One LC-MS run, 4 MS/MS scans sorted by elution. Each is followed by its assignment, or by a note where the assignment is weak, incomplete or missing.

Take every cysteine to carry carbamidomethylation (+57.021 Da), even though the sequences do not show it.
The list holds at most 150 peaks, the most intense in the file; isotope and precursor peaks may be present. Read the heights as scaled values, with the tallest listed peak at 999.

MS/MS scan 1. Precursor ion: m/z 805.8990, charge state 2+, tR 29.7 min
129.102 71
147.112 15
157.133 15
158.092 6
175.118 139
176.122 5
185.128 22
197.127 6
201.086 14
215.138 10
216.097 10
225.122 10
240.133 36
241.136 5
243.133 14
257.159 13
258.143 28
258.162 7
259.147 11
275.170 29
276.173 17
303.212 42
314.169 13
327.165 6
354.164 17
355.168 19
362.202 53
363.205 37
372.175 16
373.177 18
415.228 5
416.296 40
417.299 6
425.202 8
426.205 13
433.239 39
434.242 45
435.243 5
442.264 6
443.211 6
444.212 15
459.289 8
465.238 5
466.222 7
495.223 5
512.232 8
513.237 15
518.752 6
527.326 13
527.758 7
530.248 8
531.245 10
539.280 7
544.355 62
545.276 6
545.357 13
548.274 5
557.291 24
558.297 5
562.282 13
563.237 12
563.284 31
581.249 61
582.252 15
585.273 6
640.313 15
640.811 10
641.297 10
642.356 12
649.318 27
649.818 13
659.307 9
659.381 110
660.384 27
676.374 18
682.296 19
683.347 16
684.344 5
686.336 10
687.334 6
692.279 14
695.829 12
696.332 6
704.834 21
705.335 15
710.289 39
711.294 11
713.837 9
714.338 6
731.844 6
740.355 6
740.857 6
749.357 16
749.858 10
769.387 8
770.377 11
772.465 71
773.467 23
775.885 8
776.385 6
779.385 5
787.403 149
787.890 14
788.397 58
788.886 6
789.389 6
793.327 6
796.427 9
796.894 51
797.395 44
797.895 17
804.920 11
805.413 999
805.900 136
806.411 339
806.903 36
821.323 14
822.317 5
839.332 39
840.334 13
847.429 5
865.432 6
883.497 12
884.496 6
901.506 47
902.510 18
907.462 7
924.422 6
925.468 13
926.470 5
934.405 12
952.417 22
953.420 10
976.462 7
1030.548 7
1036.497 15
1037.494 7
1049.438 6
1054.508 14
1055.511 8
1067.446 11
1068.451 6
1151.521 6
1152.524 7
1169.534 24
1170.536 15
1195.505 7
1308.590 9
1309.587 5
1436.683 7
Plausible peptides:
#1 IAEKDEEIDQLKR, carrying an aluminium ion in place of three protons (+23.958 Da) at an undetermined site | probable, 90%
Peak assignments: a2 at 157.133 | y1-NH3 at 158.092 | y1 at 175.118 | y1 M+1 at 176.122 | b2 at 185.128 | internal AE at 201.086 | internal EI-CO at 215.138 | internal EI-H2O at 225.122 | internal EK-H2O at 240.133 | internal EK-H2O M+1 at 241.136 | internal EI at 243.133 | internal EK at 258.143 | internal EK M+1 at 259.147 | y2 at 303.212 | b3 at 314.169 | internal EEI-H2O at 354.164 | internal EEI at 372.175 | y3 at 416.296 | y3 M+1 at 417.299 | b4 at 442.264 | y4-NH3 at 527.326 | y4 at 544.355 | y4 M+1 at 545.357 | b5-H2O at 563.237 | b5 at 581.249 | b5 M+1 at 582.252 | y9^2 at 585.273 | y10-H2O^2 at 640.313 | y10-H2O^2 M+1 at 640.811 | y5-NH3 at 642.356 | y10^2 at 649.318 | y10^2 M+1 at 649.818 | y5 at 659.381 | y5 M+1 at 660.384 | a6 at 682.296 | b6-H2O at 692.279 | y11-H2O^2 at 704.834 | y11-H2O^2 M+1 at 705.335 | b6 at 710.289 | b6 M+1 at 711.294 | y11^2 at 713.837 | y11^2 M+1 at 714.338 | y12-H2O^2 at 740.355 | y12-H2O^2 M+1 at 740.857 | y12^2 at 749.357 | y12^2 M+1 at 749.858 | y6 at 772.465 | y6 M+1 at 773.467 | precursor-H2O^2 at 796.894 | precursor-H2O^2 M+1 at 797.395 | precursor-H2O^2 M+2 at 797.895 | precursor^2 at 805.900 | b7-H2O at 821.323 | b7 at 839.332 | b7 M+1 at 840.334 | y7-H2O at 883.497 | y7-H2O M+1 at 884.496 | y7 at 901.506 | y7 M+1 at 902.510 | a8 at 924.422 | b8-H2O at 934.405 | b8 at 952.417 | b8 M+1 at 953.420 | y8 at 1030.548 | b9-H2O at 1049.438 | b9 at 1067.446 | b9 M+1 at 1068.451 | y9-H2O at 1151.521 | y9-H2O M+1 at 1152.524 | y9 at 1169.534 | y9 M+1 at 1170.536 | b10 at 1195.505 | b11 at 1308.590 | b11 M+1 at 1309.587 | b12 at 1436.683

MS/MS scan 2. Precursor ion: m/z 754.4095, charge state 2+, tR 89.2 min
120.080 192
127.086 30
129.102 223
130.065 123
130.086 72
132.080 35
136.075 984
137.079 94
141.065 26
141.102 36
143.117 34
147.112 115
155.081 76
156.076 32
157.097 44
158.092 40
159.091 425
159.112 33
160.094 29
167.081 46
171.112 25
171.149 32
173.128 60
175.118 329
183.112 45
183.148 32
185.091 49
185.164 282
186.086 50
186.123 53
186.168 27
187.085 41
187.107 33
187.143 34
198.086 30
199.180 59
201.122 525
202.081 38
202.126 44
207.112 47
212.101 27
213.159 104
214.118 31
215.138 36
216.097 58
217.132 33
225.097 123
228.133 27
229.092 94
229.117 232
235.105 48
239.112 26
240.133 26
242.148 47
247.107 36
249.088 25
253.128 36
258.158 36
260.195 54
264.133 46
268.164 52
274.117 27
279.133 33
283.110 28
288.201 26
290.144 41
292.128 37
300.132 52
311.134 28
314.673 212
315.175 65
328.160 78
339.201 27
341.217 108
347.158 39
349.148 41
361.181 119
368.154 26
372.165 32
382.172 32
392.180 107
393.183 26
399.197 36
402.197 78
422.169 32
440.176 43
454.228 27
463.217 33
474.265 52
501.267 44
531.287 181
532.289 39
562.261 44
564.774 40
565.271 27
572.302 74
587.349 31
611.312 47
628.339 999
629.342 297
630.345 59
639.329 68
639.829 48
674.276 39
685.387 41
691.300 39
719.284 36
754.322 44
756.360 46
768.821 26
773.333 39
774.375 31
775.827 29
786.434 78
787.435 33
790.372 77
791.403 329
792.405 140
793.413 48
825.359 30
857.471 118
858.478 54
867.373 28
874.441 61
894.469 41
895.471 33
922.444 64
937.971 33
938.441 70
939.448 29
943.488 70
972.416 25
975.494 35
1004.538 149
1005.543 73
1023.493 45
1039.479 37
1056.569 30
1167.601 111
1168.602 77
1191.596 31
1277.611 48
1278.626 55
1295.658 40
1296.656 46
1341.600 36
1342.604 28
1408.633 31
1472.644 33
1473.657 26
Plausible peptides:
#1 VIQYFATIAVTGD(-h2o)K | uncertain, 55%
#2 VIQYFATIAVT(-h2o)GDK | outside chance, 35%
Peak assignments, taking the likeliest candidate: Imm-F at 120.080 | y1-H2O at 129.102 | y1-NH3 at 130.086 | Imm-Y at 136.075 | Imm-Y M+1 at 137.079 | y1 at 147.112 | a2 at 185.164 | a2 M+1 at 186.168 | b2 at 213.159 | b3 at 341.217 | internal YFA at 382.172 | y4 at 402.197 | y5 at 501.267 | y6 at 572.302 | y12-H2O^2 at 639.329 | y12-H2O^2 M+1 at 639.829 | y7 at 685.387 | y8 at 786.434 | y8 M+1 at 787.435 | y9 at 857.471 | y9 M+1 at 858.478 | y10 at 1004.538 | y10 M+1 at 1005.543 | y11 at 1167.601 | y11 M+1 at 1168.602 | y12-NH3 at 1278.626 | y12 at 1295.658 | y12 M+1 at 1296.656

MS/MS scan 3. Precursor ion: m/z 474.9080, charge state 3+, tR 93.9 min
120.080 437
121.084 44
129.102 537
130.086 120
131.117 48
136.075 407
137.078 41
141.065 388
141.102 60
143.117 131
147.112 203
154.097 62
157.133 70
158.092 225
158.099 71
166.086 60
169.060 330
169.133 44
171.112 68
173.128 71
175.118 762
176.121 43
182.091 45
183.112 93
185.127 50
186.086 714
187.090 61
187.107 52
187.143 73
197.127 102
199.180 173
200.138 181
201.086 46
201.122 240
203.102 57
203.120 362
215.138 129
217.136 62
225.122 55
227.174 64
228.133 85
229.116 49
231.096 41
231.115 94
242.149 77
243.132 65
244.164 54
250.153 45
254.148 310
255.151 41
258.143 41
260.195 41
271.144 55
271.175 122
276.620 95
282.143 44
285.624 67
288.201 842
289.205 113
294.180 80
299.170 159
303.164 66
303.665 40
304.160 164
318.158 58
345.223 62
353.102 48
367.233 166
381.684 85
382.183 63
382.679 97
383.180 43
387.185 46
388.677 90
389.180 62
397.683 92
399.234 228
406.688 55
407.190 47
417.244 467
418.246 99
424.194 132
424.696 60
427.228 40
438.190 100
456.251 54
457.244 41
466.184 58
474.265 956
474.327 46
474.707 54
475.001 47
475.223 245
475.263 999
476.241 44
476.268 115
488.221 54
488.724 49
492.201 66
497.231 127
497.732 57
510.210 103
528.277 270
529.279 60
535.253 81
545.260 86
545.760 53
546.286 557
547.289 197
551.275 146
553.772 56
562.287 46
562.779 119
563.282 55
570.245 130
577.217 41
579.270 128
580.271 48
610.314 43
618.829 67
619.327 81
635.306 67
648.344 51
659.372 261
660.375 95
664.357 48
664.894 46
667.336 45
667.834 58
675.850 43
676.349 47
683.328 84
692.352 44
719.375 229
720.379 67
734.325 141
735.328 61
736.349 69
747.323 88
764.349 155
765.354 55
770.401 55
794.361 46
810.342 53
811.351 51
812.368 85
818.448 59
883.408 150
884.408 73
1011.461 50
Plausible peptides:
#1 ANLLQAEIEELR with an aluminium ion in place of three protons (+23.958 Da); the site is not settled | probable, 90%
Peak assignments: a2 at 158.092 | b2-NH3 at 169.060 | y1 at 175.118 | y1 M+1 at 176.121 | b2 at 186.086 | b2 M+1 at 187.090 | internal LL-CO at 199.180 | internal NL-CO at 200.138 | internal IE-CO at 215.138 | internal IE-H2O at 225.122 | internal LL at 227.174 | internal NL at 228.133 | internal LQ at 242.149 | internal IE at 243.132 | a3 at 271.175 | b3-NH3 at 282.143 | y2 at 288.201 | y2 M+1 at 289.205 | b3 at 299.170 | internal QAE(al) at 353.102 | y6-H2O^2 at 397.683 | y3-H2O at 399.234 | y6^2 at 406.688 | y6^2 M+1 at 407.190 | y3 at 417.244 | y3 M+1 at 418.246 | internal LQAE(al) at 466.184 | y8-H2O^2 at 497.231 | y8-H2O^2 M+1 at 497.732 | y4-H2O at 528.277 | y4-H2O M+1 at 529.279 | y4 at 546.286 | y4 M+1 at 547.289 | y9-H2O^2 at 553.772 | y9^2 at 562.779 | y9^2 M+1 at 563.282 | y10-H2O^2 at 610.314 | y5 at 659.372 | y5 M+1 at 660.375 | y11-H2O^2 at 667.336 | y11-NH3^2 at 667.834 | a7 at 736.349 | b7-NH3 at 747.323 | b7 at 764.349 | b7 M+1 at 765.354 | y6-H2O at 794.361 | y6 at 812.368 | y7 at 883.408 | y7 M+1 at 884.408 | y8 at 1011.461

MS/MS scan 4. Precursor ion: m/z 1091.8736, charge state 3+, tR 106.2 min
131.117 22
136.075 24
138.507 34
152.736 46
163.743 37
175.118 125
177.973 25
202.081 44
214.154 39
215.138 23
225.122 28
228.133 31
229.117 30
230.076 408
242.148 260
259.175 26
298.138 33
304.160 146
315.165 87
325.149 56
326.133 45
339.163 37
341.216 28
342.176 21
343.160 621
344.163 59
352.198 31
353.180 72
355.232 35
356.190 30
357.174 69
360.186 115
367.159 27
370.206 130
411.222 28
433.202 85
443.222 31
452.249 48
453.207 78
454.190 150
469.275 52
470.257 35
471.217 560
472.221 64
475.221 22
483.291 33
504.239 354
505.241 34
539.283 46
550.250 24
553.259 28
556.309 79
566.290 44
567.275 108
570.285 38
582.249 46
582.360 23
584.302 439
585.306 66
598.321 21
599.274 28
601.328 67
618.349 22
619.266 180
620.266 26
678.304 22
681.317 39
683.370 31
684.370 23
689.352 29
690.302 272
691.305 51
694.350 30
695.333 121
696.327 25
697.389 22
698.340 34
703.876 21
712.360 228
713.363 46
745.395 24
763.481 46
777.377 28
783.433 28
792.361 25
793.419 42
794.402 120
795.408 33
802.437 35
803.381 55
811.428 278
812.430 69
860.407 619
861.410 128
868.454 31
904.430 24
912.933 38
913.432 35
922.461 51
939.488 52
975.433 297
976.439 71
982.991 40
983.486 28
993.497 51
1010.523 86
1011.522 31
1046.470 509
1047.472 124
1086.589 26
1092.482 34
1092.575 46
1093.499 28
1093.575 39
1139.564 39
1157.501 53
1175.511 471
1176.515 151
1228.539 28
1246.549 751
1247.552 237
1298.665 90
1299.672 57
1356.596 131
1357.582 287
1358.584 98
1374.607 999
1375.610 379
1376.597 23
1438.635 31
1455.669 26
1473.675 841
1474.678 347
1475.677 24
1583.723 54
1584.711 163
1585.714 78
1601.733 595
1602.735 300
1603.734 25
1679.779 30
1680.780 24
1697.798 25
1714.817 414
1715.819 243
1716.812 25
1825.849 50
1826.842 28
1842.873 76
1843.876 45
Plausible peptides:
#1 NDLQLQVQAESEN(deam)LLDAEERCDQLIKAK selected as M+2 | uncertain, 55%
#2 NDLQLQVQAESENLLDAEERCDQLIKAK selected as M+3 | outside chance, 15%
#3 NDLQLQVQAESENLLDAEERCDQ(deam)LIKAK selected as M+2 | outside chance, 15%
Peak assignments, taking the likeliest candidate: a2 at 202.081 | b2 at 230.076 | a3 at 315.165 | b3-H2O at 325.149 | b3-NH3 at 326.133 | internal LQV at 341.216 | b3 at 343.160 | b3 M+1 at 344.163 | internal LQL at 355.232 | internal QVQ at 356.190 | internal DLQ at 357.174 | internal QLQ at 370.206 | a4 at 443.222 | b4-H2O at 453.207 | b4-NH3 at 454.190 | internal QLQV at 469.275 | internal DLQL at 470.257 | b4 at 471.217 | b4 M+1 at 472.221 | internal LQLQ at 483.291 | a5 at 556.309 | b5-H2O at 566.290 | b5-NH3 at 567.275 | b5 at 584.302 | b5 M+1 at 585.306 | b6-H2O at 694.350 | b6-NH3 at 695.333 | b6 at 712.360 | b6 M+1 at 713.363 | a7 at 783.433 | b7-H2O at 793.419 | b7-NH3 at 794.402 | b7-NH3 M+1 at 795.408 | b7 at 811.428 | b7 M+1 at 812.430 | b8-NH3 at 922.461 | b8 at 939.488 | b9-NH3 at 993.497 | b9 at 1010.523 | b9 M+1 at 1011.522 | b10 at 1139.564

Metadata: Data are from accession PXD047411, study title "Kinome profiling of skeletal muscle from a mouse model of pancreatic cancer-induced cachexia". Species sampled: Mus musculus. The sample: strain: C57BL/6J; material: quadriceps muscle; extract: multiplexed kinase inhibitor bead enrichment. The proteins were cleaved with trypsin. Mass spectrometer Q Exactive HF, fragmentation HCD.